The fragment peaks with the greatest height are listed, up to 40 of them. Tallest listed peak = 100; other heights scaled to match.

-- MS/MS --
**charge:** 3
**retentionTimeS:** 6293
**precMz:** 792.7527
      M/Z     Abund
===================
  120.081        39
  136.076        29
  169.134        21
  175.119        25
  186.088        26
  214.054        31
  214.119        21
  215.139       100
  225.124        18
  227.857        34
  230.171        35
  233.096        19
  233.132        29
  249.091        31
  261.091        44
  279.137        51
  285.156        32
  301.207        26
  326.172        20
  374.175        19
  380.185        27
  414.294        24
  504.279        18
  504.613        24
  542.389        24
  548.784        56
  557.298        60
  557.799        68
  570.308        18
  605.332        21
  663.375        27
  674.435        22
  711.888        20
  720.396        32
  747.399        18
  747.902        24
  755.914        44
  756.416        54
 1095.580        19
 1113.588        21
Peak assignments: {"215.139": "y2-CH4SO", "230.171": "cleaved tag", "279.137": "y2", "285.156": "int VNA", "374.175": "int IME", "380.185": "y3", "542.389": "b3", "548.784": "b8-NH3++", "557.298": "b8++", "557.799": "b8++ iso1", "605.332": "b9-NH3++", "663.375": "b10++", "711.888": "b11-NH3++", "720.396": "b11++", "747.399": "b12-NH3++", "747.902": "b12-NH3++ iso1", "755.914": "b12++", "756.416": "b12++ iso1", "1095.580": "b8-H2O", "1113.588": "b8"}
ID: ALK(+229.16)NNNNDIVNAIMELTM(+15.99)L - high
Formula: C98[13C]4H175N26[15N]O33S2
Share of listed intensity explained: 59%
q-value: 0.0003
Source protein: Nascent polypeptide-associated complex subunit alpha (Nacalpha, Q94518)
Taxon: Drosophila melanogaster
Precursor neutral mass: 2375.236 Da
Order taken from the database: A1-K3, N4-D8, I9-V10, I13-L16, M18-L19

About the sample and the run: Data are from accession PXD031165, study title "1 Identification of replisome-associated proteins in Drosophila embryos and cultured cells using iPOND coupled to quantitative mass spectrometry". The sample originates from Drosophila melanogaster. Recorded for this sample: extract: iPOND streptavidin pull-down of EdU-labelled nascent chromatin; multiplexed conditions: EdU pulse and thymidine chase replicates. The proteins had been digested by trypsin. The peptide ions were fragmented by HCD.